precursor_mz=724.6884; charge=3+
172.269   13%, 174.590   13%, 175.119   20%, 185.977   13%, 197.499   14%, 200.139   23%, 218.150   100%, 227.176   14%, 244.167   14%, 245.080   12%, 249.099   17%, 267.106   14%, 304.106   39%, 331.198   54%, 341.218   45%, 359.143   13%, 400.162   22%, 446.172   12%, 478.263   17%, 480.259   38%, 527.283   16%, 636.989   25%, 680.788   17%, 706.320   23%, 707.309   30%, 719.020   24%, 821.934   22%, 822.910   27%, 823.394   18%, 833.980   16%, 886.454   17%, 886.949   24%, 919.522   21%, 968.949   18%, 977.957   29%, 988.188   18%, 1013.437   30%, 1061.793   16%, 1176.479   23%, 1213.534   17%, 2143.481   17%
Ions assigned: -
Peptide: unidentified

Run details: The sample analysed here came from Maribacter sp. MAR_2009_72. Experimental condition: strain: MAR_2009_72 (DSM 29384); material: cells; medium: HaHa_100V with 0.3 g/L casamino acids; treatment: galactose; dose: 2 g/L; time: harvest at OD600 0.25. enzyme=trypsin. Spectra were acquired by HCD fragmentation; the instrument was Q Exactive HF.